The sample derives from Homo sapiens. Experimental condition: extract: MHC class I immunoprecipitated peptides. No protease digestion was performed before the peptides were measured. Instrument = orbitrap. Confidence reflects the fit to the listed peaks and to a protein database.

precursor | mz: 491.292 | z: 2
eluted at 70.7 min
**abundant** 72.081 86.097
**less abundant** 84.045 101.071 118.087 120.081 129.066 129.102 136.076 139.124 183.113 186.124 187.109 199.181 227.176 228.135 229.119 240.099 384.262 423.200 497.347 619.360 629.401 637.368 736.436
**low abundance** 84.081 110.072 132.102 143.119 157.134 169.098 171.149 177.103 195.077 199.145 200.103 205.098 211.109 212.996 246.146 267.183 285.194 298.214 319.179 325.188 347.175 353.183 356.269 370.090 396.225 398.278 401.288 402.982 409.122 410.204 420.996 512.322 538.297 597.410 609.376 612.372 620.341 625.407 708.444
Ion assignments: 118.09 y1 +V | 246.15 y2 +Q | 629.40 y6 | 240.10 b2 +[-17.0265]-QQ | 353.18 b3 +I | 410.20 b4 +G | 538.30 b5 +K | 637.37 b6 +V | 736.44 b7 +V | 228.14 y2-H2O | 229.12 y2-NH3 | 612.37 y6-NH3 | 619.36 b6-H2O | 620.34 b6-NH3 | 84.05 a1 | 325.19 a3 | 609.38 a6 | 708.44 a7 | 171.15 int VV-CO | 186.12 int GK | 199.15 int VV | 285.19 int GKV | 384.26 int GKVV | 398.28 int IGKV | 72.08 imm. V | 84.08 imm. K-NH3 | 86.10 imm. L/I | 101.07 imm. Q
ID: [-17.0265]-QQIGKVVQV 0.99
Formula: C44H76N12O13 | Bonds covered: 7 of 8 | Precursor neutral mass: 980.569 Da | Stretches of unproven order: Q1-Q2